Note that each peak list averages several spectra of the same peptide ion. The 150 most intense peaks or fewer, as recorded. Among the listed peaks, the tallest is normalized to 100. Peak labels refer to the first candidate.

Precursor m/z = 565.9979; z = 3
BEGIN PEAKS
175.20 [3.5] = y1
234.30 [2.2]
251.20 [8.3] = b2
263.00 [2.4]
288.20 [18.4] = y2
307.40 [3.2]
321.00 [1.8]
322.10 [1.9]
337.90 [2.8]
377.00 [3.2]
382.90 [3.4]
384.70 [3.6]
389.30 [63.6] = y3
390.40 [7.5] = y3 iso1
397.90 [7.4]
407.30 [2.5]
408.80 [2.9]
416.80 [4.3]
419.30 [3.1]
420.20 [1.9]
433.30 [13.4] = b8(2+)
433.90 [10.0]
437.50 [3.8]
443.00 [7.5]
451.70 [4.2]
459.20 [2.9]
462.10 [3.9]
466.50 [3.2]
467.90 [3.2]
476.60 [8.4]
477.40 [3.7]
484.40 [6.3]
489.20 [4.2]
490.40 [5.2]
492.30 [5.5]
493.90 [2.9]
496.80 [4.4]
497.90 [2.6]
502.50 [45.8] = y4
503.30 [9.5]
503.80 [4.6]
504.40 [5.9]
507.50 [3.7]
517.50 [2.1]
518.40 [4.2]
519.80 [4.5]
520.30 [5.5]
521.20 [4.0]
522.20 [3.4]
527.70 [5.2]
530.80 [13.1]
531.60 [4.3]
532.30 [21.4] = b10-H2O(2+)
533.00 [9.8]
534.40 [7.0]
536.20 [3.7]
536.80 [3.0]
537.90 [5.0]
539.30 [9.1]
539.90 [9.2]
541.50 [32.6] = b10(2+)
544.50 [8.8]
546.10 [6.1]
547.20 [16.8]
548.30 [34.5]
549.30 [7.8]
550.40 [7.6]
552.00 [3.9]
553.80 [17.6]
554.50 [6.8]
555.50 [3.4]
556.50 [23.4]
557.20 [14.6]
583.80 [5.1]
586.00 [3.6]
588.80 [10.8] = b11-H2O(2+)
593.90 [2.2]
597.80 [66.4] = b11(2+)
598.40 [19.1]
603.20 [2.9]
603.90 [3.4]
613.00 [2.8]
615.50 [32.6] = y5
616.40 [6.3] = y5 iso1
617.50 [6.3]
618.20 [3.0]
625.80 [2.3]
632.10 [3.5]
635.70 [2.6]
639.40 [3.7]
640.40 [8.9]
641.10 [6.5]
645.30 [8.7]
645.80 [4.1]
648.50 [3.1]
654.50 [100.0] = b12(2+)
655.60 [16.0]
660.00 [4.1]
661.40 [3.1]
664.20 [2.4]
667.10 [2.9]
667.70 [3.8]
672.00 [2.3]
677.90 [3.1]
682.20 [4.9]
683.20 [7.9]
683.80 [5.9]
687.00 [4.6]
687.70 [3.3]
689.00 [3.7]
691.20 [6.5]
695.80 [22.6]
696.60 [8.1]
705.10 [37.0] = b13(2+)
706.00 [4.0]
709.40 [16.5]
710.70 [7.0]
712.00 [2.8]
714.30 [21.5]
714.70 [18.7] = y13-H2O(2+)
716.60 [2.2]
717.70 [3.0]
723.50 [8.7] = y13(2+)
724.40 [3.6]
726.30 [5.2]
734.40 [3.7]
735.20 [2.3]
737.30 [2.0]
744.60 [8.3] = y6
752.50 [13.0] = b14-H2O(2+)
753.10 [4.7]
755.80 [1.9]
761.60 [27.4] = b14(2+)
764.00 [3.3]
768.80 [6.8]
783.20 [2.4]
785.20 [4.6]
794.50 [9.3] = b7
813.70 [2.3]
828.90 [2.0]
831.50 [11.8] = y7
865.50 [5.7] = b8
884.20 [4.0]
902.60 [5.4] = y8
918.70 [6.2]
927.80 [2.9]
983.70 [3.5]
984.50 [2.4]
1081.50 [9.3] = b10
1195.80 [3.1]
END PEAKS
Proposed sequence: IHPSFIVASEILTLR, 0.99
PTMs: none
Elemental formula: C79H130N20O21
Theoretical neutral mass: 1694.9719 Da
Matched intensity: 45%
Bonds covered: 9 of 14
Protein match: Uncharacterized protein C1734.10c (SPBC1734.10c, O74751)
Organism: Schizosaccharomyces pombe
Order taken from the database: I1-H2, P3-V7

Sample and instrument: Sample from Schizosaccharomyces pombe. How were the ions fragmented? By CID. Fragment tolerance: 0.5 m/z.